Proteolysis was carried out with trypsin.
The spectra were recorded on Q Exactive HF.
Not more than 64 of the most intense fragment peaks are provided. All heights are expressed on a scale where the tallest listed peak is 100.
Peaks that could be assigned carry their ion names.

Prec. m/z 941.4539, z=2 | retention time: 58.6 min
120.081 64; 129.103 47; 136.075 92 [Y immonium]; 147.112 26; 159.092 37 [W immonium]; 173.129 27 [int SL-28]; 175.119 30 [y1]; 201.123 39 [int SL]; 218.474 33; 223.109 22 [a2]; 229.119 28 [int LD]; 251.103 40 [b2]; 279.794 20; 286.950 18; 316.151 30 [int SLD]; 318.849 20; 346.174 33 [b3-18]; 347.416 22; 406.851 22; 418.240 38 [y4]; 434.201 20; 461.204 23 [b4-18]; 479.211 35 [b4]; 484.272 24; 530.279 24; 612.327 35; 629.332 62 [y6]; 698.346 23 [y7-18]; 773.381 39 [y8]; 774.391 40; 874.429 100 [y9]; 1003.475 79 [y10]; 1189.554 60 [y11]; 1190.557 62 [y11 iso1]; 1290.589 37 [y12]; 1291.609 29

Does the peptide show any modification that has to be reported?
Nope.

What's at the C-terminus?
R = arginine.

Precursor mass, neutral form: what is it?
Using (m/z − 1.00728) × 2, the mass is 1880.893 Da.

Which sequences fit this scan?
YSLDLTWETGSPNGVSR
Est. probability: 99%

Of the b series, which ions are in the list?
b2 and b4.

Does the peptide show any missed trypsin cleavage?
No, none.

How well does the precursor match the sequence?
Since the calculated m/z is 941.4525, the error works out to +1.5 ppm.

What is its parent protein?
Laccase abr2 (abr2, E9RBR0, Aspergillus fumigatus), residues 22 to 38; the same sequence is also encoded elsewhere (other genes: 6).